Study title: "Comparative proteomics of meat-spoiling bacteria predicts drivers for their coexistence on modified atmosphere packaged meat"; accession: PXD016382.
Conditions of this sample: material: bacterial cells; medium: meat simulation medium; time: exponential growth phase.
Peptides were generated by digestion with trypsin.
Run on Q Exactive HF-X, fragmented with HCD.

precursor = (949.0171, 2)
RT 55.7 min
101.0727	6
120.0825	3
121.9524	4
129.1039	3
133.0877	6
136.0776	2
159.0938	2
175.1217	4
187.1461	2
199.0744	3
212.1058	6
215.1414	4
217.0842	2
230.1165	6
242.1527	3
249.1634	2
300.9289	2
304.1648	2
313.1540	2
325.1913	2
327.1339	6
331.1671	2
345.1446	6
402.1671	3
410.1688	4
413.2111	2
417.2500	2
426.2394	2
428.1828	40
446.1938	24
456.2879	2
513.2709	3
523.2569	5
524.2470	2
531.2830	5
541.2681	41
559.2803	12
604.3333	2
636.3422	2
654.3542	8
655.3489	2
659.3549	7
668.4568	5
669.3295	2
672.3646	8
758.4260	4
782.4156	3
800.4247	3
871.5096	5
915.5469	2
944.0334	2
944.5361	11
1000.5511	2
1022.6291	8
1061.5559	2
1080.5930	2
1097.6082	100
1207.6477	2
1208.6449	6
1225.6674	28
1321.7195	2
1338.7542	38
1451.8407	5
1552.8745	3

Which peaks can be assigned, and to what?
1097.6082	y9
541.2681	b5-H2O
428.1828	b4-H2O
1338.7542	y11
1225.6674	y10
446.1938	b4
559.2803	b5
654.3542	b6-H2O
672.3646	b6
659.3549	y5
1208.6449	y10-NH3
212.1058	int. TQ-H2O
230.1165	int. TQ
345.1446	b3
327.1339	b3-H2O
101.0727	immonium Q
1451.8407	y12
871.5096	y7
531.2830	a5
175.1217	y1
758.4260	y6
215.1414	int. TI
199.0744	b2-H2O
782.4156	b7-H2O
1552.8745	y13
242.1527	int. LQ
800.4247	b7
313.1540	int. TQT-H2O
1207.6477	y10-H2O
187.1461	int. TI-CO
304.1648	y2
217.0842	b2
1321.7195	y11-NH3
331.1671	int. TQT
604.3333	y10-H2O++
456.2879	int. QTIL
1000.5511	y8
417.2500	y3

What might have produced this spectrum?
DTQTILQPELVNQLER
Probability correct: 99%

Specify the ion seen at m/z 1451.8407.
You are looking at y12 at m/z 1451.8407, which corresponds to the last 12 residues (ILQPELVNQLER), charge 1+.

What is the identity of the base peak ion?
The signal at m/z 1097.6082 is annotated y9: the last 9 residues (PELVNQLER), charge 1+.

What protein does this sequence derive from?
Exonuclease SbcC (C122C_1846, A0ABM9UYJ3, Leuconostoc gasicomitatum), residues 5 to 20; the same sequence is also encoded elsewhere (other genes: 1).

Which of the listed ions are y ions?
y1, y2, y3, y5, y6, y7, y8, y9, y10, y11, y12 and y13.